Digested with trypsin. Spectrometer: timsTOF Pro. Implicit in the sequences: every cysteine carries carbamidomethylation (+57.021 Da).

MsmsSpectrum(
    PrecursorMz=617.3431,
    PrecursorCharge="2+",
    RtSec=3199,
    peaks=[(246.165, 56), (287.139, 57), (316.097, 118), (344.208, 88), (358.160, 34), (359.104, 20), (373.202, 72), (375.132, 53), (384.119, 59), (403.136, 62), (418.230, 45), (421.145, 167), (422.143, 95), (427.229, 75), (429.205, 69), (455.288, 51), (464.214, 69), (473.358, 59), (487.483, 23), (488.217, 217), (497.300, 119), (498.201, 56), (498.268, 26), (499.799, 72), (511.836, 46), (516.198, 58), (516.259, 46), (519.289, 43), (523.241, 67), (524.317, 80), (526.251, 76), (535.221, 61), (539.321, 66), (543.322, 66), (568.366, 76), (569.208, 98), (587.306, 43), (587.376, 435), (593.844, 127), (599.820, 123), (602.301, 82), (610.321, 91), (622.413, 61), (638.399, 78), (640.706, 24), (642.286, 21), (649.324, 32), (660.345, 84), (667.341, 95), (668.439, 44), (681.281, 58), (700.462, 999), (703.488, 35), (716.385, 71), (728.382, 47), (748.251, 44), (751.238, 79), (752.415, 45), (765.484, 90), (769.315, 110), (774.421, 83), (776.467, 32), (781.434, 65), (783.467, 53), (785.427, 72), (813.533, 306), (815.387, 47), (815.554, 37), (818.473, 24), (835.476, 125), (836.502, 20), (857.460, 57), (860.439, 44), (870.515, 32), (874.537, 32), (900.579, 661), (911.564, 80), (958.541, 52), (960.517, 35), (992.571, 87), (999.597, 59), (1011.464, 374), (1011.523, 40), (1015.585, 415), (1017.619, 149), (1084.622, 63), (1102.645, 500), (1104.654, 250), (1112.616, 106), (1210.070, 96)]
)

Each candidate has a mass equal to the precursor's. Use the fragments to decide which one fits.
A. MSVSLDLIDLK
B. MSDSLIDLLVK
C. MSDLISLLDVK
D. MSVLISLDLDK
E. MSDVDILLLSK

Candidate B.

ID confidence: very high
Fragment ions:
| m/z | ion |
|---|---|
| 700.462 | y6 |
| 900.579 | y8 |
| 1102.645 | y10 |
| 587.376 | y5 |
| 1015.585 | y9 |
| 813.533 | y7 |
| 421.145 | b4 |
| 316.097 | b3-H2O |
| 499.799 | y9-NH3 2+ |
| 1084.622 | y10-H2O |
| 403.136 | b4-H2O |
| 455.288 | int LIDL |